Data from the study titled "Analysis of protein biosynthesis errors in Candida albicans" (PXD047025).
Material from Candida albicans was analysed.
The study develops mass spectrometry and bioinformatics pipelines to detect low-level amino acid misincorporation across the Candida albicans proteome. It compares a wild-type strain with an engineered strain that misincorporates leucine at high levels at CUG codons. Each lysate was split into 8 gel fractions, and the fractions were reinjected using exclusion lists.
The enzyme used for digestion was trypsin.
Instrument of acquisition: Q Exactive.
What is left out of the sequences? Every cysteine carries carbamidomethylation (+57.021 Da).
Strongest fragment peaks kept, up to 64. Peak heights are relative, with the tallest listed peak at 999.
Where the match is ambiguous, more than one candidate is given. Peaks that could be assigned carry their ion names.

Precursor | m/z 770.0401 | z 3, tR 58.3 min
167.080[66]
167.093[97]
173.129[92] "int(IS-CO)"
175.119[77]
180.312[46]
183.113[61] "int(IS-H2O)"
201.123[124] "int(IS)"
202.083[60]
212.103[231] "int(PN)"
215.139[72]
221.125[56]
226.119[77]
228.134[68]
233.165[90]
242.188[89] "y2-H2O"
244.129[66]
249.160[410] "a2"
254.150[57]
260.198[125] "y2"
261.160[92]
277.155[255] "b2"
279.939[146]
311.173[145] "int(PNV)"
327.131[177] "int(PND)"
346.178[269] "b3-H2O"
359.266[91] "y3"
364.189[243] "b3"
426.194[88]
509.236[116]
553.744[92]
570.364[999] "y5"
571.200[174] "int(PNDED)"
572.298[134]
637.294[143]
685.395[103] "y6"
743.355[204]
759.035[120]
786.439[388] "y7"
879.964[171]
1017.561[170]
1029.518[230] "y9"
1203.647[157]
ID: YISLYPSPNDEDQTDPNVIK (confidence 0.90)
PTMs: none
Elemental formula: C102H154N24O37
Cleavages seen: 8 of 19
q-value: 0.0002
From protein: rRNA-processing protein EFG1 (CAALFM_C504910WA, Q5AK42)
Protein positions: 145-164
Species: Candida albicans
Neutral mass: 2307.098 Da
Residues whose order the peaks leave open: Y1-I2, L4-E11, D12-Q13, P16-N17, I19-K20